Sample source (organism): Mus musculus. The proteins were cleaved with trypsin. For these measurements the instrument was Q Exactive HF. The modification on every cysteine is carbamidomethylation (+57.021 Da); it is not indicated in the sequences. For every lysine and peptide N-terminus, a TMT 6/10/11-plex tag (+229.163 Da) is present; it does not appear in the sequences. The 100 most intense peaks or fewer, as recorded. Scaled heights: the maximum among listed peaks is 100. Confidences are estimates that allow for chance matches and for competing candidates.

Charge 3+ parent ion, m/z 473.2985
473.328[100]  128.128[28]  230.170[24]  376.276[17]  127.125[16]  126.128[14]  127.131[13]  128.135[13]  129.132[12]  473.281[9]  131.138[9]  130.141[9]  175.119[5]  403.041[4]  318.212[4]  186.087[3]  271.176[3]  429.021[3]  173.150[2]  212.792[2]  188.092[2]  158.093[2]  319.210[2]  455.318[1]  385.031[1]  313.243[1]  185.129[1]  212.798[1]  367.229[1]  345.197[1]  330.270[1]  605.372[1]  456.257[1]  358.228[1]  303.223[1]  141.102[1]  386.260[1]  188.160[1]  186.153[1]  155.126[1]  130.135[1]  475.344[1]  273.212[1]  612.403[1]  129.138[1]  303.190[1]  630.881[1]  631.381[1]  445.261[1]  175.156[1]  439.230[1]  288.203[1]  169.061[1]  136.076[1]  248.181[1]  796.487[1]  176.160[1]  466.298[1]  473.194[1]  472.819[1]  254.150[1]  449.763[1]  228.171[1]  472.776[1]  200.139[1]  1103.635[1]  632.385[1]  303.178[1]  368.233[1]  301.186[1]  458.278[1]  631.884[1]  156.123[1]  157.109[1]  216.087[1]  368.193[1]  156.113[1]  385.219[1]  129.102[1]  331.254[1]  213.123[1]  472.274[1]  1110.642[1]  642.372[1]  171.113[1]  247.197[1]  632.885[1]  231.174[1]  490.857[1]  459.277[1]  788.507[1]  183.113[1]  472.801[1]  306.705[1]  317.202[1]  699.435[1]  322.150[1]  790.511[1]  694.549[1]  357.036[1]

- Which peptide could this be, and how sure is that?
    HVRPSHVK (confidence 99%)

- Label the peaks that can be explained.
  tag reporter = 126.13 | tag reporter = 127.13 | tag reporter = 127.13 | tag reporter = 128.13 | tag reporter = 128.14 | tag reporter = 129.13 | tag reporter = 129.14 | tag reporter = 130.14 | tag reporter = 130.14 | tag reporter = 131.14 | tag ion = 230.17 | tag ion isotope = 231.17 | b3-NH3++ = 303.19 | y3++ = 306.71 | int. PSH = 322.15 | b1 = 367.23 | b1 isotope = 368.23 | y1 = 376.28 | b2 = 466.30 | y2 = 475.34 | b3-NH3 = 605.37 | y3 = 612.40 | y4 = 699.44 | y5 = 796.49